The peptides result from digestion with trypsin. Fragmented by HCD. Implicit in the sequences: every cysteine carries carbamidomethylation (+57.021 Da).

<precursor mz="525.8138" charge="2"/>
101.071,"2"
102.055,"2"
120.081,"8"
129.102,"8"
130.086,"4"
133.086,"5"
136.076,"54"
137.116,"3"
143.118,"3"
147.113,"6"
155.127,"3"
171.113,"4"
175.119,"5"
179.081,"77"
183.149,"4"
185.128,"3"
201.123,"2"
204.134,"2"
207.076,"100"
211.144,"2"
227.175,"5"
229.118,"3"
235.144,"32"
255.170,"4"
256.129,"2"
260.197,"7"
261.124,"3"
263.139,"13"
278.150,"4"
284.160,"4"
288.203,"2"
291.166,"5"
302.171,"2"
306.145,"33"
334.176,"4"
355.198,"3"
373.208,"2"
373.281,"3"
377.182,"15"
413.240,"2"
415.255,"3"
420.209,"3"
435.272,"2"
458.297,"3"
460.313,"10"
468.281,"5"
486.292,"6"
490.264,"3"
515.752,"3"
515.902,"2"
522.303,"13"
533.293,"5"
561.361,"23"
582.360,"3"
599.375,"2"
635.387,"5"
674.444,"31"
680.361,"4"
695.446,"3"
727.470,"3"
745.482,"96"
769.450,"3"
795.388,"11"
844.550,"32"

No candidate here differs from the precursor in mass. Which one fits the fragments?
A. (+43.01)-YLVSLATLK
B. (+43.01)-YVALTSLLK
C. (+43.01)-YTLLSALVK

B = (+43.01)-YVALTSLLK. Ion types: b and y; matched: 4 for A, 12 for B and 3 for C.

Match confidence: very strong, 99%
Ions assigned:
ion	m/z
y1-H2O	129.102
y1-NH3	130.086
immonium Y	136.076
internal VA-CO	143.118
y1	147.113
internal VA	171.113
a1	179.081
internal AL	185.128
internal SL	201.123
b1	207.076
internal LL	227.175
y2	260.197
a2	278.150
internal LTS-H2O	284.160
internal LTS	302.171
b2	306.145
internal ALTS	373.208
y3	373.281
b3	377.182
internal LTSL	415.255
y4	460.313
b4	490.264
y5	561.361
y6	674.444
y7-H2O	727.470
y7	745.482
y8	844.550